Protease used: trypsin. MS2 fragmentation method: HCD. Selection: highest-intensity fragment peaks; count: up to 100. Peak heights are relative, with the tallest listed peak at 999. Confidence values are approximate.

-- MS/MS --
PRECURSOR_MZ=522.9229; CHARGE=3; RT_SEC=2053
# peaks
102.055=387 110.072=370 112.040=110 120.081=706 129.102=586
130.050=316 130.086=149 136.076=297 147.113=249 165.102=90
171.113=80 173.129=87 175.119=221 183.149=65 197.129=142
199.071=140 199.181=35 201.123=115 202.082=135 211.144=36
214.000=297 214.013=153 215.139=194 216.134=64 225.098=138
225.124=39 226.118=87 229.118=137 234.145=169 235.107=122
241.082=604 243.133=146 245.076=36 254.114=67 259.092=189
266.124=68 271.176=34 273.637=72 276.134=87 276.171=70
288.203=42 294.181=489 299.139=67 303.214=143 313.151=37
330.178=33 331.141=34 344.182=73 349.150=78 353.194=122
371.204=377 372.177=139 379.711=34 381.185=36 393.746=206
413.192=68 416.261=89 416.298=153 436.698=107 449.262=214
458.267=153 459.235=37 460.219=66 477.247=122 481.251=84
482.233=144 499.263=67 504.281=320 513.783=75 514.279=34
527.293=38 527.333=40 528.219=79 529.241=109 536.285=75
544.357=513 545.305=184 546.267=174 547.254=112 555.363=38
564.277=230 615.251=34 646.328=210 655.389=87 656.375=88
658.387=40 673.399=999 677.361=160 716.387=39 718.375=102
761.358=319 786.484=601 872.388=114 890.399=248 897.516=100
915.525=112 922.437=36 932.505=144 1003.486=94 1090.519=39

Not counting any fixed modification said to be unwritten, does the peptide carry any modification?
No modifications to list.

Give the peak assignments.
147.113 y1 | 234.145 y2 | 371.204 y3 | 499.263 y4 | 646.328 y5 | 761.358 y6 | 381.185 y6^2 | 890.399 y7 | 1003.486 y8 | 1090.519 y9 | 216.134 b2 | 330.178 b3 | 477.247 b4 | 564.277 b5 | 677.361 b6 | 129.102 y1-18 | 130.086 y1-17 | 353.194 y3-18 | 481.251 y4-18 | 482.233 y4-17 | 372.177 y6-18^2 | 872.388 y7-18 | 436.698 y7-18^2 | 313.151 b3-17 | 459.235 b4-18 | 460.219 b4-17 | 546.267 b5-18 | 547.254 b5-17 | 273.637 b5-18^2 | 536.285 a5 | 331.141 int SNF-18 | 349.150 int SNF | 413.192 int FQH | 528.219 int DFQH | 102.055 E immonium | 110.072 H immonium | 120.081 F immonium

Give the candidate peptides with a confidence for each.
KSNFSLEDFQHSK (99%)

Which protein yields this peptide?
3-keto-steroid reductase/17-beta-hydroxysteroid dehydrogenase 7 (HSD17B7, P56937, Homo sapiens), residues 176 to 188.